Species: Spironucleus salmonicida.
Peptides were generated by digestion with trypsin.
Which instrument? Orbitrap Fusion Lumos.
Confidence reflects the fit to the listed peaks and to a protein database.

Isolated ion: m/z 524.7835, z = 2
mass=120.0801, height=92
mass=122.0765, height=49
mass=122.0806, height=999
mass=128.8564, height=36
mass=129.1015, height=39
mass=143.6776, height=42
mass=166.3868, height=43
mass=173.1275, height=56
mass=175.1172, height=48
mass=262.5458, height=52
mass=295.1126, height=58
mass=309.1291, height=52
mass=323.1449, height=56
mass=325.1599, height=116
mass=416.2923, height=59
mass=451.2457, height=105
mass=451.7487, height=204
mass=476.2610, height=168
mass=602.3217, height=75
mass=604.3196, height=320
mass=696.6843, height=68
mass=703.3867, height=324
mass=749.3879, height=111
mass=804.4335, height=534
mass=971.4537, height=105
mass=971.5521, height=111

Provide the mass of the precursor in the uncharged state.
Using (m/z − 1.00728) × 2, the mass is 1047.552 Da.

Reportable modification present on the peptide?
No, nothing to report.

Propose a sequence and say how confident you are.
FPTVQGLMR [near certain]

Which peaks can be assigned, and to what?
120.0801 -> F immonium | 175.1172 -> y1 | 451.2457 -> y8(2+) | 476.2610 -> y4 | 604.3196 -> y5 | 703.3867 -> y6 | 804.4335 -> y7

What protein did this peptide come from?
glutamate--tRNA ligase (SS50377_11077, V6LYG6), residues 419 to 427.

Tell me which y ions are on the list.
y1, y4, y5, y6, y7 and y8.

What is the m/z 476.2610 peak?
Ion y4 is the peak at m/z 476.2610: the last 4 residues (GLMR), charge 1+.

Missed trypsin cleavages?
No site was missed.